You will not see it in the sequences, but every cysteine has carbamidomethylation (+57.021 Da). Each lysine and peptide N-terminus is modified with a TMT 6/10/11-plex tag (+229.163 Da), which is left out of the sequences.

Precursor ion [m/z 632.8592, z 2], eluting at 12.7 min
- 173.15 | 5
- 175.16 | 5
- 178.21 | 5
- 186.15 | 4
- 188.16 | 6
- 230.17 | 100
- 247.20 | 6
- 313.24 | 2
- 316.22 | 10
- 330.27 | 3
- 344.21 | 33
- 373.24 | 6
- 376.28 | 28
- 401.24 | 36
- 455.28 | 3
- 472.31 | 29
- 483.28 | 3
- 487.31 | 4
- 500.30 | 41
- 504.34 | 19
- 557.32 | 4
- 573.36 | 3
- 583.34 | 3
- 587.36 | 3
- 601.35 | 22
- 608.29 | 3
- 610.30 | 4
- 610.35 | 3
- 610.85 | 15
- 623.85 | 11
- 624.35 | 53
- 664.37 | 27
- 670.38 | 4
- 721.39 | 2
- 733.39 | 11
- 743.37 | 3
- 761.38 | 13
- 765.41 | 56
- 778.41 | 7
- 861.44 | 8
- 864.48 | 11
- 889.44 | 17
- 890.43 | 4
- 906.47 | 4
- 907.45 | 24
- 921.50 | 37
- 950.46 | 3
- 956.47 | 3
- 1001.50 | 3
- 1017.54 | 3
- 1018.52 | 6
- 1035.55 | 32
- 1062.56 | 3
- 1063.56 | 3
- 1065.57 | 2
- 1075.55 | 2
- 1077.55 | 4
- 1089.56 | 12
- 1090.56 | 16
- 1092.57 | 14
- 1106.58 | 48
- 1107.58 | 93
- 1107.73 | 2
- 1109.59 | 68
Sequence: NGVTCQK (99%)
PTMs: only the fixed ones; Calculated monoisotopic mass: 1263.7011 Da; Intensity explained: 57%; Bonds covered: 6 of 6; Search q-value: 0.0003; Protein's organism: Felis catus; Residues the ladder does not order: none
Peak annotations: intact tag at 230.17 | y4 at 765.41 | prec-NH3^2 at 624.35 | b3 at 500.30 | y6 at 921.50 | b2 at 401.24 | b1 at 344.21 | a3 at 472.31 | y1 at 376.28 | y3 at 664.37 | b4 at 601.35 | y2 at 504.34 | b6 at 889.44 | b5 at 761.38 | y5 at 864.48 | prec-H2O^2 at 623.85 | a5 at 733.39 | a1 at 316.22 | a6 at 861.44 | a2 at 373.24 | y2-NH3 at 487.31 | b5-H2O at 743.37 | a4 at 573.36 | b4-H2O at 583.34 | b3-NH3 at 483.28

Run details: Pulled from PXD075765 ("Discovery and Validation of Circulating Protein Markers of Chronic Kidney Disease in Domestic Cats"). The specimen is from Felis catus. Automated serum protein digestion on a liquid handler; nano RP-LC (C18, 50 cm, 180 min) on Orbitrap Fusion Lumos, positive DDA with HCD; cohort 2 used Vanquish Neo and FAIMS Pro (CV -45/-60/-75 V). Enzyme: trypsin. Source instrument: Orbitrap Fusion Lumos.